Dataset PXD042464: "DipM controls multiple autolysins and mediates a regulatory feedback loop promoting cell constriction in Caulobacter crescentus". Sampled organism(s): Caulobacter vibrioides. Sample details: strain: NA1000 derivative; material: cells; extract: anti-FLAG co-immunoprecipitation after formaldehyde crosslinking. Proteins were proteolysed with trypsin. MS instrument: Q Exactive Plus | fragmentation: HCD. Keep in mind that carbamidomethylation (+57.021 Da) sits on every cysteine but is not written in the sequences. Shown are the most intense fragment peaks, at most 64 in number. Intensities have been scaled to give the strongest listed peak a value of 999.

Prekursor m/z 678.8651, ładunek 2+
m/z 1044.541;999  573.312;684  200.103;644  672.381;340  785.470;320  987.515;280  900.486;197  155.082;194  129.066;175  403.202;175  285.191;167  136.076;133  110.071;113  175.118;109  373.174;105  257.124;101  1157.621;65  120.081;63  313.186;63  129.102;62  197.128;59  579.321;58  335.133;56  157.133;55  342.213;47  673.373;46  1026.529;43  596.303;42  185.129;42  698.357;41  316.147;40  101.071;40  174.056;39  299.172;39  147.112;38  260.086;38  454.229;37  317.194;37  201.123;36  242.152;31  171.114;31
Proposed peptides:
1) AGALGSDLVGINNR, very strong
Chemical formula: C56H97N19O20; Monoisotopic mass: 1355.7157 Da; Protein: Indole-3-glycerol phosphate synthase (trpC, B8GWP9); Location: 180-193; Taxon: Caulobacter vibrioides; Observed mass: 1355.716 Da; Residues the ladder does not order: A1-G2, G10-I11
Peaks accounted for: a2 101.071, b2 129.066, int AL-CO 157.133, int LG 171.114, y1 175.118, int AL 185.129, b3 200.103, int GAL 242.152, int GSD 260.086, a4 285.191, int GALG 299.172, b4 313.186, int SDL 316.147, y3 403.202, y5 573.312, y11^2 579.321, y6 672.381, y7 785.470, y8 900.486, y9 987.515, y10-H2O 1026.529, y10 1044.541, y11 1157.621